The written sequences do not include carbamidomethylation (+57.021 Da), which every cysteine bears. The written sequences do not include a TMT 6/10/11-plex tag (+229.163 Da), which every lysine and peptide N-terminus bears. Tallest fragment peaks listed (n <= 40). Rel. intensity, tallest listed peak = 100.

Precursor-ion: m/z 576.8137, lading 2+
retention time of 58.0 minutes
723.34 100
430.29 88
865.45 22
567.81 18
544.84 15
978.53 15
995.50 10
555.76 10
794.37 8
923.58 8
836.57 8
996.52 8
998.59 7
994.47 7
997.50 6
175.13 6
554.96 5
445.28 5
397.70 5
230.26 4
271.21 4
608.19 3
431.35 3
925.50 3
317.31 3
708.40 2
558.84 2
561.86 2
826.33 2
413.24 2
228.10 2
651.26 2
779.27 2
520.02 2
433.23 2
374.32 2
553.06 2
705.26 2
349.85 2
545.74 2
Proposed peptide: SGAYDAALR - very strong
Mods: only the fixed ones | Calculated mass: 1151.6138 Da | Cleavages seen: 8 of 8 | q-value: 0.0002 | Neutral mass: 1151.613 Da
Identified fragments: y1 = 175.13, y2-NH3 = 271.21, b1 = 317.31, b2 = 374.32, y4-NH3 = 413.24, y4 = 430.29, y4+i = 431.35, b3 = 445.28, prec-H2O²⁺ = 567.81, b4 = 608.19, y6 = 708.40, b5 = 723.34, b6 = 794.37, y8 = 836.57, b7 = 865.45, b8 = 978.53

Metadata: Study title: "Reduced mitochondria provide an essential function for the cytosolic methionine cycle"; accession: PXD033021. Sample species: Paratrimastix pyriformis. Recorded for this sample: material: cells; tmt channels: differential centrifugation subcellular fractions (LOPIT). Digestion of the proteins employed trypsin. The instrument was Orbitrap Fusion, and the fragmentation method was CID. Expect fragment mass errors of up to 0.5 m/z.